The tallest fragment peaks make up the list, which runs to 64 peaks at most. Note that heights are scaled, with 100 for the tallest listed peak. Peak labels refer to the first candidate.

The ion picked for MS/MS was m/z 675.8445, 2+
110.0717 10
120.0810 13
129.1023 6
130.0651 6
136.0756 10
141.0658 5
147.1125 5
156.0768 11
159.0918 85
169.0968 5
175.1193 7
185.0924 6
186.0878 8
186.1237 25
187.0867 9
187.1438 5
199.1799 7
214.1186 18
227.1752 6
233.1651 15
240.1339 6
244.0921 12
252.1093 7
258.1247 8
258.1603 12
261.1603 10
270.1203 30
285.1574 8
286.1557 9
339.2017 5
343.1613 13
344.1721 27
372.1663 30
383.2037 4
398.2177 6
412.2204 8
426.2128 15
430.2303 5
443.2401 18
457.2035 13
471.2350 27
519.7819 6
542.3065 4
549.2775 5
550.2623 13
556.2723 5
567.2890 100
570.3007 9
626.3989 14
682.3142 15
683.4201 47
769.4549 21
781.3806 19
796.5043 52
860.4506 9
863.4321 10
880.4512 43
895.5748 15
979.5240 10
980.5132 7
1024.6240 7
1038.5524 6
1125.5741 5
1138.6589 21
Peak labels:
imm. H	110.0717
y1	156.0768
imm. W	159.0918
PS internal	185.0924
b3	186.0878
y2-H2O	252.1093
AW internal	258.1247
WV-CO internal	258.1603
y2	270.1203
WV internal	286.1557
a4	344.1721
b4	372.1663
y3	383.2037
PSIN internal	412.2204
a5	443.2401
b5	471.2350
a6	542.3065
y5-H2O	549.2775
y5-NH3	550.2623
y5	567.2890
b6	570.3007
y6	682.3142
y7	781.3806
b9-H2O	863.4321
y8	880.4512
y9	979.5240
Candidate sequences:
#1 GGAWVVVDPSINH (almost certain, 99%)
Modifications: none
Formula: C61H91N17O18
Monoisotopic mass: 1349.6728 Da
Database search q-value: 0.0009
Source protein: Acetyl-CoA carboxylase, putative (Tb08.10K10.720, Q57YR7)
Taxon: Trypanosoma brucei
Cleavage: one end was not made by the enzyme
Order taken from the database: G1-A3, P9-S10

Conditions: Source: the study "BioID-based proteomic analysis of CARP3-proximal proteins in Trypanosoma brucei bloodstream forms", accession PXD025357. Material from Trypanosoma brucei was analysed. Sample conditions: material: cells; time: bloodstream form. Protease used: trypsin. These spectra were measured on Q Exactive. Processing: isotope clusters collapsed and converted to charge 1; other peaks left as measured.